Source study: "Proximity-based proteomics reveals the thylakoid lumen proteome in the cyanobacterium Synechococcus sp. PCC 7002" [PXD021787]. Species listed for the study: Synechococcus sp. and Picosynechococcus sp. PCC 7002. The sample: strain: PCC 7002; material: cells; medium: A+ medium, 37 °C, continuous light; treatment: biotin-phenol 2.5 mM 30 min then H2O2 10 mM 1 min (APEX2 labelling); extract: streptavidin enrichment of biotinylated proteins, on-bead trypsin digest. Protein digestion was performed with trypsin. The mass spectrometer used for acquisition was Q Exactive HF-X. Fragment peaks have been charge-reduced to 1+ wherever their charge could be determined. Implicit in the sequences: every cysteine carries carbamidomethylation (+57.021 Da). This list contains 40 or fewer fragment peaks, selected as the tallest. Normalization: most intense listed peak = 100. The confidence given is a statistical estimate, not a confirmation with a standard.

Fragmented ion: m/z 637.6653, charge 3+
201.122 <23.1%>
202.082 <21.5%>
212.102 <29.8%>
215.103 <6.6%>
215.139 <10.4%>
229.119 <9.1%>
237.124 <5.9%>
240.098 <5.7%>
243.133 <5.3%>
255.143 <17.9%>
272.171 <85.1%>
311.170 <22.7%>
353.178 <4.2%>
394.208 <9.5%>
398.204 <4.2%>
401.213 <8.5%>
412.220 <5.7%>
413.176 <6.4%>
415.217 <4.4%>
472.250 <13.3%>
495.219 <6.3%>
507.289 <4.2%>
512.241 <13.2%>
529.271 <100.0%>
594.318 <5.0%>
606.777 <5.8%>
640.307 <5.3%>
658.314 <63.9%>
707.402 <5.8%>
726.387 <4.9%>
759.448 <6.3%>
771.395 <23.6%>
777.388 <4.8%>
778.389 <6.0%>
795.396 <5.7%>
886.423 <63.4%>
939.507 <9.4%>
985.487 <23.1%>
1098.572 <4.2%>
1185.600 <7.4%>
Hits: {"SNPNVTLSLVDLEGAEPR": "99%"}
Modifications: none
Theoretical neutral mass: 1909.9745 Da
Error: -0.2 ppm
Explained intensity: 88%
Cleavages seen: 13 of 17
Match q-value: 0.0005
Protein: Photosystem II extrinsic protein V (psbV, Q55210)
Protein positions: 81-98
Precursor neutral mass: 1909.974 Da
Peak labels: y2 at 272.17 | y3 at 401.21 | y4 at 472.25 | y5 at 529.27 | y6 at 658.31 | y7 at 771.40 | y8 at 886.42 | y9 at 985.49 | y10 at 1098.57 | y11 at 1185.60 | b2 at 202.08 | b4 at 413.18 | b5 at 512.24 | y2-NH3 at 255.14 | y6-H2O at 640.31 | b5-NH3 at 495.22 | b8-H2O at 795.40 | internal VT at 201.12 | internal NP at 212.10 | internal VD at 215.10 | internal TL at 215.14 | internal DL at 229.12 | internal LE at 243.13 | internal PNV at 311.17 | internal PNVT at 412.22 | internal SLVD at 415.22